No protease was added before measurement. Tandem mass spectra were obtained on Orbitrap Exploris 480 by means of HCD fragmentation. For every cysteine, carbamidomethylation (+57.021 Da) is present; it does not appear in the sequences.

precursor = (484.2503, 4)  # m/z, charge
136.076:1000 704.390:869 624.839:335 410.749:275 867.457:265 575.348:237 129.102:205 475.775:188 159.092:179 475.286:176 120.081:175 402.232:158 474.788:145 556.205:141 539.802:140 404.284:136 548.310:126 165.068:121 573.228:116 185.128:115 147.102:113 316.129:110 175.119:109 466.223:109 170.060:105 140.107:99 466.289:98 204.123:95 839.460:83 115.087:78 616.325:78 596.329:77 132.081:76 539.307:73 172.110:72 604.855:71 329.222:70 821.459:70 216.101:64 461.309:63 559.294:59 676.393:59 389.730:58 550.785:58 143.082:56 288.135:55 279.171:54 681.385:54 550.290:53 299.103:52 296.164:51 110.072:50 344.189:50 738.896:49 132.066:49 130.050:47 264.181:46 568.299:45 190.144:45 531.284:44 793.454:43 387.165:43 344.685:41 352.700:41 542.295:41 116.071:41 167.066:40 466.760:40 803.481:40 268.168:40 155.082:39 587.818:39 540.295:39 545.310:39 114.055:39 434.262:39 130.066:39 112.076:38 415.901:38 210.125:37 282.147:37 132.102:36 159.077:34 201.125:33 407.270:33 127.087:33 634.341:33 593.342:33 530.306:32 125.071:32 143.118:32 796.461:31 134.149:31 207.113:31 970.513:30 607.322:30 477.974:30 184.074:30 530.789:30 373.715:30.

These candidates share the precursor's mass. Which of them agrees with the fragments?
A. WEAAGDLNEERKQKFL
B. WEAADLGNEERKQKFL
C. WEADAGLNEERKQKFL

Candidate B, WEAADLGNEERKQKFL. b and y ions that find a matching peak: 11 for A, 14 for B and 12 for C.

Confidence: 0.99
Ion assignments: 624.839 [y(10)^2]; 159.092 [immonium W]; 120.081 [immonium F]; 474.788 [y(7)^2]; 573.228 [b(5)]; 316.129 [b(2)]; 616.325 [y(10)-NH3^2]; 596.329 [y(9)^2]; 539.307 [y(8)^2]; 288.135 [a(2)]; 279.171 [y(2)]; 681.385 [y(11)^2]; 738.896 [y(12)^2]; 387.165 [b(3)]; 268.168 [y(4)^2]; 587.818 [y(9)-NH3^2]; 540.295 [y(14)^3]; 132.102 [y(1)]; 407.270 [y(3)]; 530.306 [y(8)-H2O^2]; 530.789 [y(8)-NH3^2]